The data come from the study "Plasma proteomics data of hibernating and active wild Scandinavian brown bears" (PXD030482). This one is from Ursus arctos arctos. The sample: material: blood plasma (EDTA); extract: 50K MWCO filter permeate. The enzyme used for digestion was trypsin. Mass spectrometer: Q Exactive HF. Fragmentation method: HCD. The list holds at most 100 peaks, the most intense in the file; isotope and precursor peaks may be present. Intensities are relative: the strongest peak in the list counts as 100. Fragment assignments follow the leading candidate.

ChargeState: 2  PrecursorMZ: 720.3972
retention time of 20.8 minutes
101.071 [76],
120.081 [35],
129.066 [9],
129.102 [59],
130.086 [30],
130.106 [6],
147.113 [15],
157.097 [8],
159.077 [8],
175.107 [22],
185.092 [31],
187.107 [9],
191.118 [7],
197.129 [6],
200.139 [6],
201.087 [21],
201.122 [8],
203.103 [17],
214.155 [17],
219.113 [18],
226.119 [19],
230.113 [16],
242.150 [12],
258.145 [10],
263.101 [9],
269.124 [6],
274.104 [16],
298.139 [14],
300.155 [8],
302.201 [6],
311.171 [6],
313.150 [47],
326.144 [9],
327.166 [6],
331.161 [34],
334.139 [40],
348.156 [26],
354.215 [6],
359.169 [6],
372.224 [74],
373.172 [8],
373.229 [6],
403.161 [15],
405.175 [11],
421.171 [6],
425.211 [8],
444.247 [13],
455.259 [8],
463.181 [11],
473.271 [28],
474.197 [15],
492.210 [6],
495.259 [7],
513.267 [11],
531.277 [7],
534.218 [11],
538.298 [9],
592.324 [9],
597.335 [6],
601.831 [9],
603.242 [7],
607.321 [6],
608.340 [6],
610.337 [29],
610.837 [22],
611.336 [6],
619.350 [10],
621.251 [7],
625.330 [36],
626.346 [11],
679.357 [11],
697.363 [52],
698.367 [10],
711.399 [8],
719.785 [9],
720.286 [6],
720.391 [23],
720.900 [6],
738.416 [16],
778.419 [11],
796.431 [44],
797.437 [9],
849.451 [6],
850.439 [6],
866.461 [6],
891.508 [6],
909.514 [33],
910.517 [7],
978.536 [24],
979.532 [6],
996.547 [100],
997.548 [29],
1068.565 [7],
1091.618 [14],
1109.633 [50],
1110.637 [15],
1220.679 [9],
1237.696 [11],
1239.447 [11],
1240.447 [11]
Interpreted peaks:
147.113,y1+ +K
372.224,y3+ +PQ
473.271,y4+ +T
697.363,y6+ +SH
796.431,y7+ +V
909.514,y8+ +L
455.259,y8++
996.547,y9+ +S
1109.633,y10+ +L
1237.696,y11+ +Q
619.350,y11++
203.103,b2+ +TT
331.161,b3+ +Q
444.247,b4+ +L
531.277,b5+ +S
1068.565,b10+
129.102,y1-H2O+
130.086,y1-NH3+
258.145,y2-NH3+
354.215,y3-H2O+
592.324,y5-H2O+
679.357,y6-H2O+
778.419,y7-H2O+
891.508,y8-H2O+
978.536,y9-H2O+
1091.618,y10-H2O+
185.092,b2-H2O+
313.150,b3-H2O+
513.267,b5-H2O+
626.346,b6-H2O+
175.107,a2+
187.107,internal VS
201.122,internal LS
214.155,internal QL-CO
226.119,internal PQ
230.113,internal TQ
242.150,internal QL
326.144,internal SHT
327.166,internal TPQ
425.211,internal VSHT
101.071,Imm-Q
130.106,y1-H2O+ isotope
373.229,y3+ isotope
698.367,y6+ isotope
797.437,y7+ isotope
910.517,y8+ isotope
979.532,y9-H2O+ isotope
997.548,y9+ isotope
1110.637,y10+ isotope
Sequence: TTQLSLVSHTPQK
Estimated confidence: 0.99
PTMs: none
Chemical formula: C62H106N18O21
Monoisotopic mass: 1438.7780 Da
Share of listed intensity explained: 64%
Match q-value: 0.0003
Precursor neutral mass: 1438.780 Da